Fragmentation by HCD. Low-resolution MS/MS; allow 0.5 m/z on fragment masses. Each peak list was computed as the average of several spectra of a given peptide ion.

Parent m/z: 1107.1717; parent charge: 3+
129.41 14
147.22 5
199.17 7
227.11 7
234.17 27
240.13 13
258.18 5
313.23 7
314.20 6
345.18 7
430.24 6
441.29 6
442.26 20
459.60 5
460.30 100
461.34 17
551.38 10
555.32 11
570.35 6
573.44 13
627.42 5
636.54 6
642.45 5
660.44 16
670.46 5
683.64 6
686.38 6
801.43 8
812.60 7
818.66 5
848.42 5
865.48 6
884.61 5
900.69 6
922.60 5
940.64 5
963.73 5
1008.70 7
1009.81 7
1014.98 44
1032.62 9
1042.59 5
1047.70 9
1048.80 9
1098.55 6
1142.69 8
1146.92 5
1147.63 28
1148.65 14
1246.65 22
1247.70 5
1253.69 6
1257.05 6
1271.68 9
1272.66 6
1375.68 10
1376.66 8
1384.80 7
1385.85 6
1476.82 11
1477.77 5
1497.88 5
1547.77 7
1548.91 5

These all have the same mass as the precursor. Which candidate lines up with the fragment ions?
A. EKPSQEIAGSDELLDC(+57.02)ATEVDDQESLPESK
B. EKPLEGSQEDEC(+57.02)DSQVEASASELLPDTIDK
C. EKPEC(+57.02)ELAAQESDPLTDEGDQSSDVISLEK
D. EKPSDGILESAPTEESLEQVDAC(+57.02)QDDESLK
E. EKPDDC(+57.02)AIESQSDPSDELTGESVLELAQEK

It is A, EKPSQEIAGSDELLDC(+57.02)ATEVDDQESLPESK.

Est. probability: 99%
Explained peaks: 147.22 y(1) | 234.17 y(2) | 460.30 y(4) | 573.44 y(5) | 660.44 y(6) | 1032.62 y(9) | 1147.63 y(10) | 1246.65 y(11) | 1375.68 y(12) | 1476.82 y(13) | 1547.77 y(14) | 258.18 b(2) | 570.35 b(5) | 812.60 b(7) | 940.64 b(9) | 1142.69 b(11) | 1271.68 b(12) | 636.54 b(12)++ | 1384.80 b(13) | 1497.88 b(14) | 345.18 y(3)-H2O | 555.32 y(5)-H2O | 642.45 y(6)-H2O | 240.13 b(2)-H2O | 865.48 b(8)-H2O | 1253.69 b(12)-H2O | 442.26 b(4) or b(8)++ | 461.34 y(4) 13C | 1148.65 y(10) 13C | 1247.70 y(11) 13C | 1272.66 b(12) 13C | 1376.66 y(12) 13C | 1385.85 b(13) 13C | 1477.77 y(13) 13C | 1548.91 y(14) 13C